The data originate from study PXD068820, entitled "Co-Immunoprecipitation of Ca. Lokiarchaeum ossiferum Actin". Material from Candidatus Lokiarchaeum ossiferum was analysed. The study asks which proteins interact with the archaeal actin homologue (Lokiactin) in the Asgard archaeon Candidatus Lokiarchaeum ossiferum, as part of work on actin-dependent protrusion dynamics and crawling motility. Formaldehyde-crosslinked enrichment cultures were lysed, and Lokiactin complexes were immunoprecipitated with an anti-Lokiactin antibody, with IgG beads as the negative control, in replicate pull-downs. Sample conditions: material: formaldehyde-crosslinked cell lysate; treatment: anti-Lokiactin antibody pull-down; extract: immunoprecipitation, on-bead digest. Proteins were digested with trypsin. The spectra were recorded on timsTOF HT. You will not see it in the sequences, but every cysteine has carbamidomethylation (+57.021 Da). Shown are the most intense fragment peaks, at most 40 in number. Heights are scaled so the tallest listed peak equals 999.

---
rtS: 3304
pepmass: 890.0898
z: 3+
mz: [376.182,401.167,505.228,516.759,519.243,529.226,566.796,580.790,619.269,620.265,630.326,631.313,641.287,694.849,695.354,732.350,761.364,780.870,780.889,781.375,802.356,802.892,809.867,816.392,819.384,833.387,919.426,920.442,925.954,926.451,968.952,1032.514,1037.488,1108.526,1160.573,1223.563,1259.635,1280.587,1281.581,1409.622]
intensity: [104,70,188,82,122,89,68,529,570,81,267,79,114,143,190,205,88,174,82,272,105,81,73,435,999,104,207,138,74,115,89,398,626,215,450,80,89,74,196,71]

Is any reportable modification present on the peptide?
None to report.

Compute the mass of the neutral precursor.
Mass (neutral) 2667.248 Da, computed as (m/z − 1.00728) × 3.

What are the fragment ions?
376.182 y3 +NDK
505.228 y4 +E
619.269 y5 +N
732.350 y6 +L
819.384 y7 +S
1037.488 y9 +FA
519.243 y9++
1108.526 y10 +A
1223.563 y11 +D
1280.587 y12 +G
1409.622 y13 +E
761.364 b6
919.426 b8 +SA
1032.514 b9 +I
516.759 b9++
1160.573 b10 +Q
580.790 b10++
1259.635 b11 +V
630.326 b11++
694.849 b12++ +E
780.870 b14++ +GD
816.392 b15++ +A
968.952 b18++ +FAS
802.356 y7-NH3
809.867 y15-H2O++
401.167 internal VEGD
695.354 b12++ 13C
781.375 b14++ 13C

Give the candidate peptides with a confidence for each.
DVFVHYSAIQVEGDAFASLNENDK (firm, 99%)

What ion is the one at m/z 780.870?
The peak at m/z 780.870 is b14++: the first 14 residues (DVFVHYSAIQVEGD), charge 2+.